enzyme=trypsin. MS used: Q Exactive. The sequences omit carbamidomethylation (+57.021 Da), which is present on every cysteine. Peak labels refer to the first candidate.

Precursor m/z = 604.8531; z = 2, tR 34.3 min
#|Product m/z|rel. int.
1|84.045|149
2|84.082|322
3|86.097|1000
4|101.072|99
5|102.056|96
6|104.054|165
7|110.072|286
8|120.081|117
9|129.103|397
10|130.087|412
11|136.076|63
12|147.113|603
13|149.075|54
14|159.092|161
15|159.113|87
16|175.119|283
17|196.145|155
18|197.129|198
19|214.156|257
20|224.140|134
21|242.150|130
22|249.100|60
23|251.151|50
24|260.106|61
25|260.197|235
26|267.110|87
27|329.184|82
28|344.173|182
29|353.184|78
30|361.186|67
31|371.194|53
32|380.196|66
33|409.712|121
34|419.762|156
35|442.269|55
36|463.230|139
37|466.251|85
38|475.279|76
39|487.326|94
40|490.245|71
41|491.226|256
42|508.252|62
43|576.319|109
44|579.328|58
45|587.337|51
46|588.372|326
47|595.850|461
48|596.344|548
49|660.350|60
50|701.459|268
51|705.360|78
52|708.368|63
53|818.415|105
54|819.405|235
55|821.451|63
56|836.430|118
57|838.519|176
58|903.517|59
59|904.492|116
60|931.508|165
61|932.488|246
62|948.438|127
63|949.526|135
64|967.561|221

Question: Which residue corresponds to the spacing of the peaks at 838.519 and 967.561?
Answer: Here the gap is 129.042, a match for glutamate (E) with its residue mass of 129.043.

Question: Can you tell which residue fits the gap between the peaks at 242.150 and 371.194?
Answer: Here the gap is 129.044, a match for glutamate (E) with its residue mass of 129.043.

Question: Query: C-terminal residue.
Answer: K, that is, lysine.

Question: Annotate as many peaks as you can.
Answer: y(1) +K at 147.11; y(2) +I at 260.20; y(5) +GGL at 487.33; y(6) +T at 588.37; y(7) +I at 701.46; y(8) +H at 838.52; y(8)^2 at 419.76; y(9) +E at 967.56; b(2) +QL at 242.15; b(3) +E at 371.19; b(4) +H at 508.25; b(8) at 836.43; y(1)-H2O at 129.10; y(1)-NH3 at 130.09; y(9)-H2O^2 at 475.28; b(2)-H2O at 224.14; b(3)-H2O at 353.18; b(4)-H2O at 490.25; b(4)-NH3 at 491.23; b(6)-NH3 at 705.36; b(8)-H2O at 818.42; b(8)-NH3 at 819.41; b(8)-H2O^2 at 409.71; b(9)-H2O at 931.51; b(9)-NH3 at 932.49; b(9)-H2O^2 at 466.25; a(1) at 101.07; a(2) at 214.16; precursor-H2O^2 at 595.85; precursor-NH3^2 at 596.34; int. EH-H2O at 249.10; int. HI at 251.15; int. EH at 267.11; int. ITGG at 329.18; int. LEH at 380.20; imm(E-H2O) at 84.05; imm(K-NH3) at 84.08; imm(L/I) at 86.10; imm(E) at 102.06; imm(H) at 110.07

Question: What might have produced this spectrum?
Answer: QLEHITGGLIK
Chance of being right: 99%